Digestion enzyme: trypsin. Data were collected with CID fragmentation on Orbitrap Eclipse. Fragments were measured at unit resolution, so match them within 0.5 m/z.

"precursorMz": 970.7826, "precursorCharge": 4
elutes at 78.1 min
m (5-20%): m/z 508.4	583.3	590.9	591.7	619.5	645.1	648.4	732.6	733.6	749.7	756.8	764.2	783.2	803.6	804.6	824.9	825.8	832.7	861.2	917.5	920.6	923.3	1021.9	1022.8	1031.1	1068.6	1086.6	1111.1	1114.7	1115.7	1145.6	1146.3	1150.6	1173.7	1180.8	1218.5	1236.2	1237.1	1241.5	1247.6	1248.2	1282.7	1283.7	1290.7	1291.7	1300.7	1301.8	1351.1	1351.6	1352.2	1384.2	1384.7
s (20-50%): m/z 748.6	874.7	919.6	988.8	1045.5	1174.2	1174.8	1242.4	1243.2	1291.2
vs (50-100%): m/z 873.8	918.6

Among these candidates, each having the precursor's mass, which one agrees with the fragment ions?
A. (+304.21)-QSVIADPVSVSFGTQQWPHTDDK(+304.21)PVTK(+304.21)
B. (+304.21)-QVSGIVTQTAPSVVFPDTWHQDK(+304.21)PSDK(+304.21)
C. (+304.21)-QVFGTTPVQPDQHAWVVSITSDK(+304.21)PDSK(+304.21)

The peptide is (+304.21)-QSVIADPVSVSFGTQQWPHTDDK(+304.21)PVTK(+304.21) (A).

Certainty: 0.99
Fragment assignments: b3 = 619.5, y6^2 = 648.4, b4 = 732.6, b4+i = 733.6, y4 = 748.6, y4+i = 749.7, y8^2 = 756.8, y15^3 = 783.2, b5 = 803.6, b5+i = 804.6, y17^3 = 861.2, y10^2 = 873.8, b6 = 918.6, b6+i = 919.6, b8 = 1114.7, b8+i = 1115.7, y15^2 = 1173.7, y5 = 1180.8, y16^2 = 1247.6, y17^2 = 1290.7, b10 = 1300.7, b22^2 = 1351.1, y19^2 = 1384.2